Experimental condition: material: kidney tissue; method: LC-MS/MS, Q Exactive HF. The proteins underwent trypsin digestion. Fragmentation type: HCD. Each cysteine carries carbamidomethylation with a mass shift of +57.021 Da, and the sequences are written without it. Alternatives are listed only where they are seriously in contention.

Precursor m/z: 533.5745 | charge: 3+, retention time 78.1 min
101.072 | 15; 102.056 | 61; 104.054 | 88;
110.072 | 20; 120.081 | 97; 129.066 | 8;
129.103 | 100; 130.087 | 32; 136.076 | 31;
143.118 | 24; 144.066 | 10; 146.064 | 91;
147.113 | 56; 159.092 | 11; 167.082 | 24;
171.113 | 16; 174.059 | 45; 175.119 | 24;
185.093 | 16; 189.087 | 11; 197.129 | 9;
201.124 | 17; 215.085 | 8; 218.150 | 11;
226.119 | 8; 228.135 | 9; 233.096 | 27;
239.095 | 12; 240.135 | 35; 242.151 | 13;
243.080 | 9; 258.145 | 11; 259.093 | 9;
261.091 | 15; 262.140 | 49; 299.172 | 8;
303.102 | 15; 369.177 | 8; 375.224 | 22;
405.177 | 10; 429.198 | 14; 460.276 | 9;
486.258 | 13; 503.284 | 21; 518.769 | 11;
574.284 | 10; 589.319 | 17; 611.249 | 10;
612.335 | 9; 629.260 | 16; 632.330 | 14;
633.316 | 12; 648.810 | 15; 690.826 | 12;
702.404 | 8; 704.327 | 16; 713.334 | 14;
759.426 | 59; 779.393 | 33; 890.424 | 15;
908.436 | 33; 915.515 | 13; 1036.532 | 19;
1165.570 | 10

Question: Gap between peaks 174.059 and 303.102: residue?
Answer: Observed 129.043, residue mass 129.043, matched to glutamate (E).

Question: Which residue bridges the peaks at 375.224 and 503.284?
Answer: The spacing comes out at 128.060. That corresponds to glutamine (Q), residue mass 128.059.

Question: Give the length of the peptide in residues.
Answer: Its length is 12 residues.

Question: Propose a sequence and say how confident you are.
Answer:
1. [+42.0106]-MEMEKEFEQIDK 99%

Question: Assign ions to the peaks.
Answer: y1 147.113, y2 262.140, y3 375.224, y4 503.284, y5 632.330, y6 779.393, y7 908.436, y8 1036.532, y8(2+) 518.769, y9 1165.570, y10(2+) 648.810, y11(2+) 713.334, b1 174.059, b2 303.102, y1-H2O 129.103, y1-NH3 130.087, y4-NH3 486.258, y7-H2O 890.424, y9-H2O(2+) 574.284, y11-H2O(2+) 704.327, a1 146.064, internal EM-CO 233.096, internal EK-H2O 240.135, internal QI 242.151, internal EM-H2O 243.080, internal EK 258.145, internal EM 261.091, internal FEQ 405.177, imm Q 101.072, imm E 102.056, imm M 104.054, imm F 120.081

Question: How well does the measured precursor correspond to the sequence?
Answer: The mass error is +0.8 ppm, as the calculated m/z is 533.5741.

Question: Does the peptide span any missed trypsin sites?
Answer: 1 (after K5).

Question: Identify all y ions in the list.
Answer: y1, y2, y3, y4, y5, y6, y7, y8, y9, y10 and y11.

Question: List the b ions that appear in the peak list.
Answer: b1 and b2.